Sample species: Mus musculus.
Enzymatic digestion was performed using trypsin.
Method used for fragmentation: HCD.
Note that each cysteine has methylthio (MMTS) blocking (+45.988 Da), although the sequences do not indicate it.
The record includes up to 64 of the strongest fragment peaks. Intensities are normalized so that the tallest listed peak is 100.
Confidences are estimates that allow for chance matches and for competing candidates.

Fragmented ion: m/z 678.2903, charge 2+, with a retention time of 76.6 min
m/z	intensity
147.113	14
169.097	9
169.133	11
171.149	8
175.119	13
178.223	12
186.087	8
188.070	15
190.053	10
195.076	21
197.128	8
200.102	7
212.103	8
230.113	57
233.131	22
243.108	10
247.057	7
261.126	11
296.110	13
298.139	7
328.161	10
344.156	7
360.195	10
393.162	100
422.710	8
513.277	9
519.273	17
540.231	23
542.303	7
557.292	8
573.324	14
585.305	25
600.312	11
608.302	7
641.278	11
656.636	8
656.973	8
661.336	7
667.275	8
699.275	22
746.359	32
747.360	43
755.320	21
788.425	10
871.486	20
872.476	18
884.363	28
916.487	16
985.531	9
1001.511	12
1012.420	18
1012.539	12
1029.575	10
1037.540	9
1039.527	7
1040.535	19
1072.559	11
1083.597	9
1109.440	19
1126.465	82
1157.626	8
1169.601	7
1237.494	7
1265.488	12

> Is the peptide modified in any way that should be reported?
The answer is no.

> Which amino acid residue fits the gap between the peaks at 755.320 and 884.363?
They sit 129.043 apart, and that matches glutamate (E) (residue mass 129.043).

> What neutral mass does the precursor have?
Neutral mass = 2 × (m/z − 1.00728) = 1354.566 Da.

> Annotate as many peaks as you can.
y1 +K = 147.11, y2 +C = 296.11, y3 +P = 393.16, y4 +F = 540.23, y5 +T = 641.28, y6 +N = 755.32, y7 +E = 884.36, y8 +Q = 1012.42, y9 +N = 1126.47, b2 +TQ = 230.11, b3 +N = 344.16, y9-NH3 = 1109.44, y10-NH3 = 1237.49, b2-H2O = 212.10

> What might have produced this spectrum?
{"TQNQENTFPCK": "99%"}

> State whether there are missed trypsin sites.
Missed sites: 0.

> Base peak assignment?
The m/z 393.162 peak is y3, meaning the last 3 residues (PCK), charge 1+.

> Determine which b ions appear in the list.
b2 and b3.